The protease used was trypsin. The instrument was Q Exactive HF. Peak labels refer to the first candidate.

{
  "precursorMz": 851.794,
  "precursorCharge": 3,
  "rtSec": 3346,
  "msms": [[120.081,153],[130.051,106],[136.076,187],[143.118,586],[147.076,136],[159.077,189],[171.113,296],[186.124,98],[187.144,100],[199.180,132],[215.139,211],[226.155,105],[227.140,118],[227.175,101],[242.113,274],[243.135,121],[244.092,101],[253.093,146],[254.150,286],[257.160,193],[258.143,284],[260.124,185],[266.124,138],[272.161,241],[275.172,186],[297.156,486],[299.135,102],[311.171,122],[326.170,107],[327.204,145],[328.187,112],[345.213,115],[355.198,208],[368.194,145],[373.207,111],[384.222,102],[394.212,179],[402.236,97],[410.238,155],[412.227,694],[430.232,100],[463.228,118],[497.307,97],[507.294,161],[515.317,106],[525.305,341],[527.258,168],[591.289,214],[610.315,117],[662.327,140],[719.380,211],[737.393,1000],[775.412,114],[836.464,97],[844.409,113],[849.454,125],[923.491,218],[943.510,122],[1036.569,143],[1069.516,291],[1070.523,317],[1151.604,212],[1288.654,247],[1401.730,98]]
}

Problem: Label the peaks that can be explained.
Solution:
  275.172 y2
  412.227 y3
  527.258 y4
  737.393 y6
  836.464 y7
  923.491 y8
  1036.569 y9
  1151.604 y10
  1288.654 y11
  1401.730 y12
  849.454 y15^2
  171.113 b2
  272.161 b3
  430.232 b5
  257.160 y2-H2O
  258.143 y2-NH3
  719.380 y6-H2O
  254.150 b3-H2O
  311.171 b4-H2O
  525.305 b6-H2O
  143.118 a2
  402.236 a5
  159.077 int(TG)
  187.144 int(LT-CO)
  199.180 int(LI-CO)
  215.139 int(LT)
  227.175 int(LI)
  242.113 int(TGT-H2O)
  243.135 int(IE)
  253.093 int(HD)
  260.124 int(TGT)
  266.124 int(HQ)
  297.156 int(PAQ)
  326.170 int(PLD)
  368.194 int(APAQ)
  373.207 int(LTGT)
  410.238 int(PAQL)
  463.228 int(PLDH)
  591.289 int(PLDHQ)
  662.327 int(PAQLHD)

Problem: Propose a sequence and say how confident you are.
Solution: GLTGTLIEAPAQLHDISVPLDHQK
How sure: 0.99